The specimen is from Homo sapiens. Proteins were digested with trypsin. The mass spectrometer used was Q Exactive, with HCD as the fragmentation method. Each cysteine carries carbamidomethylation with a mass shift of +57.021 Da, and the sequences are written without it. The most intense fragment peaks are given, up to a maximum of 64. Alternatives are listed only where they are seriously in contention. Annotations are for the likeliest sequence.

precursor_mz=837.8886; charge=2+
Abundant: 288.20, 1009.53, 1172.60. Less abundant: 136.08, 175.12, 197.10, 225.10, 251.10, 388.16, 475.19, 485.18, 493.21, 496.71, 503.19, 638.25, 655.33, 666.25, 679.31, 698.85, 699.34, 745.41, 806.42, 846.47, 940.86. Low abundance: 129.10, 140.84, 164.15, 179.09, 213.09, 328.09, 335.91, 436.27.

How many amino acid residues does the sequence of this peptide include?
13 residues long.

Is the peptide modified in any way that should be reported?
No modifications to list.

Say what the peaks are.
y1 = 175.12, y2 = 288.20, y6 = 745.41, y7 = 846.47, y8 = 1009.53, y9 = 1172.60, y10++ = 655.33, y11++ = 698.85, b4 = 503.19, b5 = 666.25, b4-H2O = 485.18, a2 = 251.10, a4 = 475.19, internal-SH-CO = 197.10, internal-SH = 225.10, internal-YSH = 388.16, imm(Y) = 136.08

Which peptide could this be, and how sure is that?
DYSHYYTTIQDLR
Confidence: 0.99
Alternative assignments: none close

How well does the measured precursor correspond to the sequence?
Calculation gives m/z 837.8916, hence an error of -3.5 ppm.

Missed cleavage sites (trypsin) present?
Missed sites: 0.

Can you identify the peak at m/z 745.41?
Peak m/z 745.41 -> y6: the last 6 residues (TIQDLR), charge 1+.

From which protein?
Keratin, type I cytoskeletal 19 (KRT19, P08727), residues 126 to 138.